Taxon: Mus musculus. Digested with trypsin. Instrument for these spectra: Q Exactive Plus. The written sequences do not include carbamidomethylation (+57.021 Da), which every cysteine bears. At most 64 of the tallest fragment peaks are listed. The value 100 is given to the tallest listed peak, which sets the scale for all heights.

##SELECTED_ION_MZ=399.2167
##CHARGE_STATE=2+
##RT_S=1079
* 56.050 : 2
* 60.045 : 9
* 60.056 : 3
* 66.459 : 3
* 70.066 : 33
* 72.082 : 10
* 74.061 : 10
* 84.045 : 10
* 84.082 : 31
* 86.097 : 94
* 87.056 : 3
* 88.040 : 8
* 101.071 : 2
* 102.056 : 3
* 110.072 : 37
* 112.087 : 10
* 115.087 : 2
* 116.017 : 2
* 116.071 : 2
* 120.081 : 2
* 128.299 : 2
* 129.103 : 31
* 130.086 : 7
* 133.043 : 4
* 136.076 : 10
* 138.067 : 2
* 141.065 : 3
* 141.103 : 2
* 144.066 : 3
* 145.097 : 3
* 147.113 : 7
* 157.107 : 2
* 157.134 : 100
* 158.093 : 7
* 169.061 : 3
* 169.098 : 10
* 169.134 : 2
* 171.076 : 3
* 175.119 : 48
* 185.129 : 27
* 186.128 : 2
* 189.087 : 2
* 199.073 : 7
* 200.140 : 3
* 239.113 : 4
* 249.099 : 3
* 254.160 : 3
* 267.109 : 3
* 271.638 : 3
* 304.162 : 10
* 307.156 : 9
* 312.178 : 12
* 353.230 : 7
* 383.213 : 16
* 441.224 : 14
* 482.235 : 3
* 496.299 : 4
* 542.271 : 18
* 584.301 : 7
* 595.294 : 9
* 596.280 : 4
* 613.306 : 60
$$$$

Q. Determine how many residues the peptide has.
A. Peptide length = 7 residues.

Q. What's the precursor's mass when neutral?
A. 796.419 Da = 2 × (m/z − 1.00728).

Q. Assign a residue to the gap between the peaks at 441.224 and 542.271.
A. The peaks are 101.047 apart, matching threonine (T) with residue mass 101.048.

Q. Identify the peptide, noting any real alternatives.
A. AIATHER
Confidence in the match: 98%

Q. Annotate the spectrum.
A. 157.13 -> a2 | 86.10 -> L/I immonium | 613.31 -> y5 | 175.12 -> y1 | 110.07 -> H immonium | 185.13 -> b2 | 542.27 -> y4 | 441.22 -> y3 | 84.05 -> E-H2O immonium | 112.09 -> R-NH3 immonium | 74.06 -> T immonium | 304.16 -> y2 | 307.16 -> y5(2+) | 595.29 -> y5-H2O | 158.09 -> y1-NH3 | 596.28 -> y5-NH3 | 239.11 -> internal-TH | 267.11 -> internal-HE | 102.06 -> E immonium | 271.64 -> y4(2+) | 249.10 -> internal-HE-H2O | 157.11 -> y1-H2O